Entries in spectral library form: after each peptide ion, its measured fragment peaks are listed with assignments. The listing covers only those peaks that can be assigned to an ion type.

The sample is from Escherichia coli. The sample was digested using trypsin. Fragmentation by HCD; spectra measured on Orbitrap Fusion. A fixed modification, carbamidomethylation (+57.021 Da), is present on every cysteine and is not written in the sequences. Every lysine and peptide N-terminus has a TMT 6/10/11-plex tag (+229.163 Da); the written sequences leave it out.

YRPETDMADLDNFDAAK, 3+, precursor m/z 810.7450
1) 120.08 | 8% [imm. F]
2) 230.08 | 6% [internal DN]
3) 376.28 | 23% [y1]
4) 388.22 | 7% [b4 2+]
5) 447.32 | 27% [y2]
6) 496.26 | 58% [b6 2+]
7) 518.36 | 30% [y3]
8) 532.31 | 6% [b2-NH3]
9) 633.38 | 24% [y4]
10) 654.81 | 100% [b9 2+]
11) 711.35 | 8% [b10 2+]
12) 768.87 | 35% [b11 2+]
13) 780.45 | 17% [y5]
14) 825.89 | 12% [b12 2+]
15) 894.49 | 13% [y6]
16) 974.49 | 6% [b6-NH3]
17) 991.51 | 18% [b6]
18) 992.50 | 8% [y7-NH3]
19) 1009.52 | 12% [y7]
20) 1308.61 | 26% [b9]
21) 1421.69 | 6% [b10]
22) 1536.72 | 8% [b11]
Probability correct: 99%

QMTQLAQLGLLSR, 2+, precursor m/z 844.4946
1) 175.12 | 46% [y1]
2) 245.12 | 17% [y2-NH3]
3) 262.15 | 12% [y2]
4) 358.21 | 13% [y3-NH3]
5) 358.24 | 100% [b1]
6) 461.28 | 15% [a2]
7) 489.28 | 39% [b2]
8) 545.34 | 24% [y5]
9) 590.32 | 30% [b3]
10) 658.42 | 15% [y6]
11) 718.38 | 75% [b4]
12) 786.48 | 14% [y7]
13) 831.47 | 54% [b5]
14) 835.49 | 29% [p-H2O 2+]
15) 835.98 | 46% [p-NH3 2+]
16) 857.52 | 37% [y8]
17) 902.50 | 57% [b6]
18) 970.60 | 31% [y9]
19) 1030.56 | 46% [b7]
20) 1098.66 | 31% [y10]
21) 1143.64 | 15% [b8]
22) 1199.71 | 53% [y11]
23) 1200.67 | 28% [b9]
24) 1313.75 | 13% [b10]
25) 1330.75 | 73% [y12]
Probability correct: 99%

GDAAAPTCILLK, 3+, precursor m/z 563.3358
1) 133.04 | 8% [imm. C(cam)]
2) 376.28 | 61% [y1]
3) 473.26 | 8% [b3]
4) 489.37 | 62% [y2]
5) 544.30 | 29% [b4]
6) 587.34 | 11% [a5]
7) 602.45 | 62% [y3]
8) 615.34 | 100% [b5]
9) 715.53 | 13% [y4]
10) 795.43 | 9% [b7-H2O]
11) 813.44 | 7% [b7]
12) 875.56 | 5% [y5]
13) 973.46 | 13% [b8]
Probability correct: 99%

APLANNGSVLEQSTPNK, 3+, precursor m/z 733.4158
1) 243.13 | 9% [internal LE]
2) 294.19 | 12% [y3 2+]
3) 301.21 | 13% [b1]
4) 376.28 | 22% [y1]
5) 490.32 | 12% [y2]
6) 511.35 | 24% [b3]
7) 582.39 | 25% [b4]
8) 587.38 | 100% [y3]
9) 688.42 | 18% [y4]
10) 696.43 | 16% [b5]
11) 775.46 | 20% [y5]
12) 810.47 | 7% [b6]
13) 867.49 | 7% [b7]
14) 886.49 | 5% [y6-NH3]
15) 903.51 | 9% [y6]
16) 926.53 | 5% [a8]
17) 936.51 | 25% [b8-H2O]
18) 954.52 | 26% [b8]
19) 1025.60 | 6% [a9]
20) 1032.56 | 9% [y7]
21) 1053.59 | 24% [b9]
22) 1145.64 | 6% [y8]
23) 1166.68 | 9% [b10]
24) 1295.72 | 7% [b11]
Probability correct: 99%

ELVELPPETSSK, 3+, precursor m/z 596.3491
1) 359.22 | 16% [b1]
2) 376.28 | 30% [y1]
3) 463.31 | 25% [y2]
4) 472.30 | 23% [b2]
5) 487.77 | 44% [y7 2+]
6) 550.35 | 27% [y3]
7) 571.37 | 25% [b3]
8) 651.39 | 30% [y4]
9) 700.41 | 100% [b4]
10) 780.44 | 12% [y5]
11) 813.50 | 51% [b5]
12) 877.49 | 42% [y6]
Probability correct: 99%